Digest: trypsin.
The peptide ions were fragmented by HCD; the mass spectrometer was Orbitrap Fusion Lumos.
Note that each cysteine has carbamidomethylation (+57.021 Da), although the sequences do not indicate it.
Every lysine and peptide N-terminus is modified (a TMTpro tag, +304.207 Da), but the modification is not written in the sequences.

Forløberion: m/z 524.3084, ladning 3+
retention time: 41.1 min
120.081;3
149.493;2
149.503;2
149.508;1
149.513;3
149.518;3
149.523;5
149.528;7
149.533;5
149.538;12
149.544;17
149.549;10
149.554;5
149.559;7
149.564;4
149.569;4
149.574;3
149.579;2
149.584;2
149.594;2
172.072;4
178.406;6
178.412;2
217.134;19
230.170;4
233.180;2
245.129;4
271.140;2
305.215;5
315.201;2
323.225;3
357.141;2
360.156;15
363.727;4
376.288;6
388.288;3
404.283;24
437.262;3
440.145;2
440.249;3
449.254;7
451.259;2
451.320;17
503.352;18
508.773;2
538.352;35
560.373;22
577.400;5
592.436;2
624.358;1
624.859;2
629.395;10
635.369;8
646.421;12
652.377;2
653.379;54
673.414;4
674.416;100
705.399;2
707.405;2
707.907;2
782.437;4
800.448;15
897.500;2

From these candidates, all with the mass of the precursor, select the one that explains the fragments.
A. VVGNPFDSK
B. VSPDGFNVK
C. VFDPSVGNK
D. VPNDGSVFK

A = VVGNPFDSK. Looking at matched b and y ions, we get 10 for A, 2 for B, 2 for C and 2 for D.

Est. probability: 99%
Marked peaks:
120.081: F immonium
172.072: int(GN)
217.134: int(PF-CO)
245.129: int(PF)
271.140: int(VGN)
305.215: cleaved tag
360.156: int(PFD)
376.288: a(1)
404.283: b(1)
440.249: y(5)-H2O++
449.254: y(5)++
451.320: y(1)
503.352: b(2)
538.352: y(2)
560.373: b(3)
635.369: y(3)-H2O
646.421: a(4)
653.379: y(3)
674.416: b(4)
782.437: y(4)-H2O
800.448: y(4)
897.500: y(5)